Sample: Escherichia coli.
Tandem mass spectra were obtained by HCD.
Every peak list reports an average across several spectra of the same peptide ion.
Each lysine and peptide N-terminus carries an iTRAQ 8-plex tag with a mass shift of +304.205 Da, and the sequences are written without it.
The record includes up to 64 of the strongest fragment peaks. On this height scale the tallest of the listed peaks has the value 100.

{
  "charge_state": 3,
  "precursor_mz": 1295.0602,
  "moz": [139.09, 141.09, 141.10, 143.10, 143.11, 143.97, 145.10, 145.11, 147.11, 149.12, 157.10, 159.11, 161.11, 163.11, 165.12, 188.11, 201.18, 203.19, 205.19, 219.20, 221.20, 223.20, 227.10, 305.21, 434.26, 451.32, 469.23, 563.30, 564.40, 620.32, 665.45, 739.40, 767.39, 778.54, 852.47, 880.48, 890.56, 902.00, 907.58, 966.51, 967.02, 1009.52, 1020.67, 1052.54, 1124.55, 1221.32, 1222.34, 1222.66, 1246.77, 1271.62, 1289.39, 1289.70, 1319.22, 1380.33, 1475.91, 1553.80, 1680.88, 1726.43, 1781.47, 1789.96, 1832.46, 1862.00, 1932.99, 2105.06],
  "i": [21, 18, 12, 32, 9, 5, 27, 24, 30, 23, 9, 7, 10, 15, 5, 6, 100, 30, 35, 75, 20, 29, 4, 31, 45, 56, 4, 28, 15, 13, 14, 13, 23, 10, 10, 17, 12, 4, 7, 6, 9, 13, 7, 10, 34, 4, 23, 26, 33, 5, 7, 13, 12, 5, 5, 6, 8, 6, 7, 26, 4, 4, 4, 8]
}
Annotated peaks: 451.32 (y1), 434.26 (b1), 1124.55 (b7), 1246.77 (y8), 305.21 (whole tag), 563.30 (b2), 767.39 (b4), 880.48 (b5), 564.40 (y2), 665.45 (y3), 620.32 (b3), 1009.52 (b6), 739.40 (a4), 1289.70 (precursor-NH3³⁺ M+1), 890.56 (y10²⁺), 1319.22 (b15²⁺), 1052.54 (b13²⁺), 778.54 (y4), 852.47 (b9²⁺), 967.02 (b11²⁺ M+1), 1289.39 (precursor-NH3³⁺), 907.58 (y5), 1020.67 (y6), 966.51 (b11²⁺), 1271.62 (b8), 1380.33 (y16²⁺), 902.00 (b10²⁺), 469.23 (int PELE)
Top candidate: EEGFIEDFKVEGDTKPELELTLK
Assignment confidence: almost certain, 99%
Mods: only the fixed ones
Matched intensity: 40%
Species: Escherichia coli
Order not shown by the fragments: G12-D13, T14-K15, P16-E17